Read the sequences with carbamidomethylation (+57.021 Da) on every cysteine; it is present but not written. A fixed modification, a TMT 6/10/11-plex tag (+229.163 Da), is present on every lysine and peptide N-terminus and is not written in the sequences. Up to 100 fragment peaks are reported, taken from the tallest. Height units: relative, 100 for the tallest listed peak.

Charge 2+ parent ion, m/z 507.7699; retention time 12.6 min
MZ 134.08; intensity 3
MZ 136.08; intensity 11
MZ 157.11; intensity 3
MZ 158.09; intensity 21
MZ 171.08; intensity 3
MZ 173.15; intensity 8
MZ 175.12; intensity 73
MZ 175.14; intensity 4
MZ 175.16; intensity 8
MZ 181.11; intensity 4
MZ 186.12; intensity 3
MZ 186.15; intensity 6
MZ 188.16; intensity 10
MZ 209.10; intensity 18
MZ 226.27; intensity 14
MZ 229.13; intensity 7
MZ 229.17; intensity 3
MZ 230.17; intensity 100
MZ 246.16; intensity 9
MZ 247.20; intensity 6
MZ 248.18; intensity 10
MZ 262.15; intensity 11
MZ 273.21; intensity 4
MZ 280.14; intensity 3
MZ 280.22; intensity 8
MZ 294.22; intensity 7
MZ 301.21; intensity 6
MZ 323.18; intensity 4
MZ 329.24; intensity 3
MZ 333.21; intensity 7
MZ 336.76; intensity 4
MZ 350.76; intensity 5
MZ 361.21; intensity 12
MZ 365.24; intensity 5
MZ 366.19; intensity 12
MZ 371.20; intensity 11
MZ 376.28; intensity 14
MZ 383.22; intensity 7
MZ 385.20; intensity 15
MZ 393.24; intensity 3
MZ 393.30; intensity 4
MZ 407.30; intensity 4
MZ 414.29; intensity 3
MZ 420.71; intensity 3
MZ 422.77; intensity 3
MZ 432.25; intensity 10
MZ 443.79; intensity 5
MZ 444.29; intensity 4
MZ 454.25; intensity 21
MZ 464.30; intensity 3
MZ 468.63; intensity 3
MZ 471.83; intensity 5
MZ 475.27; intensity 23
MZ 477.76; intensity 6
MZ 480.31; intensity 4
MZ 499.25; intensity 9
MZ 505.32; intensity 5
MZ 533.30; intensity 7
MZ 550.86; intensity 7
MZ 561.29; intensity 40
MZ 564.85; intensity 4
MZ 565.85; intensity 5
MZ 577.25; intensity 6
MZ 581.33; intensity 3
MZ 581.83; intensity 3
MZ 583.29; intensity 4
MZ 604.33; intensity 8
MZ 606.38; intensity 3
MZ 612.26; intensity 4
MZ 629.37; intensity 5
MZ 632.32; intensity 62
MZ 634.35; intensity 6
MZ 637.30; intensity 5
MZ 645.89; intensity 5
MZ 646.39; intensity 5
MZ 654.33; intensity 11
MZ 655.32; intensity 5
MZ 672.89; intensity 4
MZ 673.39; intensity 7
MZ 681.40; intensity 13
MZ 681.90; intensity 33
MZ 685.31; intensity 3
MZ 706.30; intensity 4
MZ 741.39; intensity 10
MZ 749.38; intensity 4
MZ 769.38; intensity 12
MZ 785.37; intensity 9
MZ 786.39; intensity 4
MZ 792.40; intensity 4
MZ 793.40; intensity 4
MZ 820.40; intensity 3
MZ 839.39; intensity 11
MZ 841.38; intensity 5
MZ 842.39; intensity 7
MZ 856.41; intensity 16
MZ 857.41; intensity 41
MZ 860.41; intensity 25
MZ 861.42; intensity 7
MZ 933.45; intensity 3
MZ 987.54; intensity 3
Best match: MAEAHAR
Confidence: 0.99
PTMs: only the fixed ones
Formula: C39[13C]4H72N13[15N]O12S
Precursor error: -2.7 ppm
Matched intensity: 44%
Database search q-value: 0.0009
Source protein: DNA replication licensing factor MCM2 (MCM2, P49736)
Taxon: Homo sapiens
Order taken from the database: none
Annotated peaks: 157.11: y1-H2O, 158.09: y1-NH3, 175.12: y1, 229.13: y2-NH3, 230.17: whole tag, 246.16: y2, 280.14: internal AHA, 333.21: a1, 361.21: b1, 366.19: y3-NH3, 383.22: y3, 385.20: b5^2+, 420.71: b6^2+, 432.25: b2, 454.25: y4, 499.25: precursor-NH3^2+, 533.30: a3, 561.29: b3, 604.33: a4, 632.32: b4, 637.30: y6-NH3, 654.33: y6

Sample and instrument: organism=Homo sapiens. The sample: strain: SaOS-2; material: osteosarcoma cells; tmt mix: MST4 overexpression and empty vector control, three replicates each. The proteins were cleaved with trypsin. Precursors were fragmented using HCD; instrument: Orbitrap Fusion.